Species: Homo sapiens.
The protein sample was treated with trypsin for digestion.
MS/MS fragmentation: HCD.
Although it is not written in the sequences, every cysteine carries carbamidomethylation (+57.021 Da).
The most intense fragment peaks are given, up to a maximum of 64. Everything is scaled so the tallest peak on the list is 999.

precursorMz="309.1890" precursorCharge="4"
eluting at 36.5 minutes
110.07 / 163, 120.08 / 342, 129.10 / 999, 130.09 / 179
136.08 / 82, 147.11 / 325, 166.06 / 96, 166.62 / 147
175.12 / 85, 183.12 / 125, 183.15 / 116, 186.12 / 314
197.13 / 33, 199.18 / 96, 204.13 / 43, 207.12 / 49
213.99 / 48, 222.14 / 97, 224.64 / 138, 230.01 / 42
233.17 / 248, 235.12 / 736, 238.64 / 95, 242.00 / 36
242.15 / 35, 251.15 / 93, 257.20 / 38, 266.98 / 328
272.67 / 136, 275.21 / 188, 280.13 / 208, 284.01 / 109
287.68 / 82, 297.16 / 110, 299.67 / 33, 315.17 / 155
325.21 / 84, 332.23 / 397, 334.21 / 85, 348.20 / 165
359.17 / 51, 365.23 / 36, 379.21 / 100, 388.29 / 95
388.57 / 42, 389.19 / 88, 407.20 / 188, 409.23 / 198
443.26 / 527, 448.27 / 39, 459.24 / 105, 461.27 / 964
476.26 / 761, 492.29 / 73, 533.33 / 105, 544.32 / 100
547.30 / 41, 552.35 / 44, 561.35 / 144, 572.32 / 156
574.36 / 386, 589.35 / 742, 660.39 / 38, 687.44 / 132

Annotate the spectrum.
H immonium at 110.07, y1-H2O at 129.10, y1-NH3 at 130.09, y1 at 147.11, y3++ at 166.62, y4-H2O++ at 222.14, y2-H2O at 257.20, y2 at 275.21, y5++ at 287.68, internal EGK-H2O at 297.16, internal EGK at 315.17, y3 at 332.23, internal PHL at 348.20, internal HLQ at 379.21, y4-H2O at 443.26, y4 at 461.27, internal PHLQ at 476.26, internal HLQL at 492.29, y9++ at 533.33, b5 at 547.30, y5 at 574.36, internal PHLQL at 589.35, b6 at 660.39, y6 at 687.44

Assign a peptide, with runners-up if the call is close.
{"APHLQLIEGKK": "firm"}

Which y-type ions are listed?
y1, y2, y3, y4, y5, y6 and y9.

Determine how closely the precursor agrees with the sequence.
We calculate m/z 309.1883, so the error is +2.3 ppm.

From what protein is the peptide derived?
Band 4.1-like protein 2 (EPB41L2, O43491), residues 602 to 612.

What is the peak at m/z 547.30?
The peak at m/z 547.30 is assigned to b5, which represents the first 5 residues (APHLQ), charge 1+.